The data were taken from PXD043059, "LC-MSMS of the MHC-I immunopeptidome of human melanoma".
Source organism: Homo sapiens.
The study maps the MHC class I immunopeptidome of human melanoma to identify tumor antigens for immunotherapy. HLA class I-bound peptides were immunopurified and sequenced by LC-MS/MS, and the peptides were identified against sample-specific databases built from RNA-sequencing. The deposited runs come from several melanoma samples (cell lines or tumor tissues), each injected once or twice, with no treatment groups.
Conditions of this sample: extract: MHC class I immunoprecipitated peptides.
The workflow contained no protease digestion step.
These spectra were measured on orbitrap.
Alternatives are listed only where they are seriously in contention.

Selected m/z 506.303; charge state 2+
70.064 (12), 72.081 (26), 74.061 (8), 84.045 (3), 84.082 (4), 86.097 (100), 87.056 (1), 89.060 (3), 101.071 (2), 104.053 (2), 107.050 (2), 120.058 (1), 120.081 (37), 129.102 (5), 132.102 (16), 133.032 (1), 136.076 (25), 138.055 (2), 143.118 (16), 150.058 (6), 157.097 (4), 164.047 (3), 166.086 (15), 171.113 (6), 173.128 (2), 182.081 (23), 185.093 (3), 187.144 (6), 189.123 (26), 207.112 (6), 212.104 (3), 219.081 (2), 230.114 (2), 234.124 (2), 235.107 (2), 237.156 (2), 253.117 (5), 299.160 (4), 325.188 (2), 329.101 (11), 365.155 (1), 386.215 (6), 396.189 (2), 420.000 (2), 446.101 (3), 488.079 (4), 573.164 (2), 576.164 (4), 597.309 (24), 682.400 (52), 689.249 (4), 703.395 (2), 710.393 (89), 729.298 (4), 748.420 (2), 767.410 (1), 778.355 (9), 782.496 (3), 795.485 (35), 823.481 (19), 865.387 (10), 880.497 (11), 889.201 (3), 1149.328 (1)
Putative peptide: TQRPNLIGL
P(correct): 0.99
Formula: C44H78N14O13
Theoretical neutral mass: 1010.5873 Da
Explained intensity: 61%
Bond coverage: 6 of 8
Protein's organism: Homo sapiens
Neutral mass: 1010.591 Da
Order taken from the database: T1-Q2, P4-N5
Fragment ions:
| m/z | ion |
|---|---|
| 70.064 | immonium P |
| 74.061 | a1 |
| 84.045 | immonium Q-NH3 |
| 86.097 | immonium L/I |
| 87.056 | immonium N |
| 101.071 | immonium Q |
| 132.102 | y1 |
| 171.113 | y2-H2O |
| 189.123 | y2 |
| 212.104 | b2-H2O |
| 230.114 | b2 |
| 299.160 | b5^2 |
| 325.188 | internal PNL |
| 386.215 | b3 |
| 597.309 | b5 |
| 682.400 | a6 |
| 710.393 | b6 |
| 782.496 | y7 |
| 795.485 | a7 |
| 823.481 | b7 |
| 880.497 | b8 |